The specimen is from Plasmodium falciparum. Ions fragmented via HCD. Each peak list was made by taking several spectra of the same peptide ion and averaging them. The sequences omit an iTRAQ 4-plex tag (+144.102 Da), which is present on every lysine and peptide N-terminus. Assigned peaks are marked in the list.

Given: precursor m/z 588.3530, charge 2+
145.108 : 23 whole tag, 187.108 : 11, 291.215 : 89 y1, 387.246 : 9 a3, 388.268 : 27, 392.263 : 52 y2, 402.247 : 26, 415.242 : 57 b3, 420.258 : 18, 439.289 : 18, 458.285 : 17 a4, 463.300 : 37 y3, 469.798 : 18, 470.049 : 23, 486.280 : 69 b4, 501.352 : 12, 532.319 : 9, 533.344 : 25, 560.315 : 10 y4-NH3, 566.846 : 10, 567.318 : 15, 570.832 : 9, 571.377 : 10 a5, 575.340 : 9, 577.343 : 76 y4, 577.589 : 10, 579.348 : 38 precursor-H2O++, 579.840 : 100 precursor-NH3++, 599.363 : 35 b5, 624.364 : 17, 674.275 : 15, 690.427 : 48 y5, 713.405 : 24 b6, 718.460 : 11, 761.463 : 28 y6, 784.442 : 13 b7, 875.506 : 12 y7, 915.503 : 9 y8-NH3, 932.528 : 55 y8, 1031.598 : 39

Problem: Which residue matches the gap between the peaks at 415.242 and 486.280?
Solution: Taking the difference yields 71.038, in agreement with alanine (A), residue mass 71.037.

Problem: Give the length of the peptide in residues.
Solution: Residue count: 9.

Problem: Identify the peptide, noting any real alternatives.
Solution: VGNALNATK, secure, 99%